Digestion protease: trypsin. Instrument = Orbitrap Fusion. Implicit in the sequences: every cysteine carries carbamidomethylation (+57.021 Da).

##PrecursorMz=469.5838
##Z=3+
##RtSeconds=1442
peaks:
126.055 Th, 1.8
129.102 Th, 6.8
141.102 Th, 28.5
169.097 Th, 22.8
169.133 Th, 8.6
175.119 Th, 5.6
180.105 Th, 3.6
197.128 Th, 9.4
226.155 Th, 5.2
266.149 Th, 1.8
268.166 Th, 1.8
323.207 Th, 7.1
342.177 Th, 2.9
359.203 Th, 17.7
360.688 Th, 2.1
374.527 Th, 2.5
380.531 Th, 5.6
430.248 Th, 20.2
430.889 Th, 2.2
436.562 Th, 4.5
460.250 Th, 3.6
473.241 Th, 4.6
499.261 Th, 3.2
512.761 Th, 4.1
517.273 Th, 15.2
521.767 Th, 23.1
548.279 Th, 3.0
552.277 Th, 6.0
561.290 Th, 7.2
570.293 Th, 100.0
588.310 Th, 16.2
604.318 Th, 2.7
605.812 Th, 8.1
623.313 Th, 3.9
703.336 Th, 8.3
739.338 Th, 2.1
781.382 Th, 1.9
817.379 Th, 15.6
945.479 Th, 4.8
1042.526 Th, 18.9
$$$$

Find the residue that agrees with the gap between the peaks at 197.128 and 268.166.
Gap of 71.038 observed, consistent with residue mass 71.037 for alanine (A).

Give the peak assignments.
- 570.29: y_11²⁺
- 141.10: internal-PA-CO
- 521.77: y_10²⁺
- 169.10: internal-PA
- 1042.53: y_10
- 359.20: y_3
- 588.31: y_6
- 817.38: y_8
- 517.27: y_5
- 197.13: b_2
- 169.13: a_2
- 703.34: y_7
- 605.81: y_12²⁺
- 561.29: y_11-H2O²⁺
- 323.21: internal-PPK
- 552.28: internal-PPKND
- 175.12: y_1
- 380.53: y_11³⁺
- 226.16: internal-PK
- 945.48: y_9
- 473.24: y_9²⁺
- 436.56: y_13³⁺
- 512.76: y_10-H2O²⁺
- 623.31: internal-PPKNDA
- 180.11: y_3²⁺
- 460.25: y_4
- 499.26: y_5-H2O
- 342.18: y_3-NH3
- 266.15: internal-PAP
- 268.17: b_3

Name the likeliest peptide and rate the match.
VPAPPKNDAGTPSR
Reliability: almost certain, 99%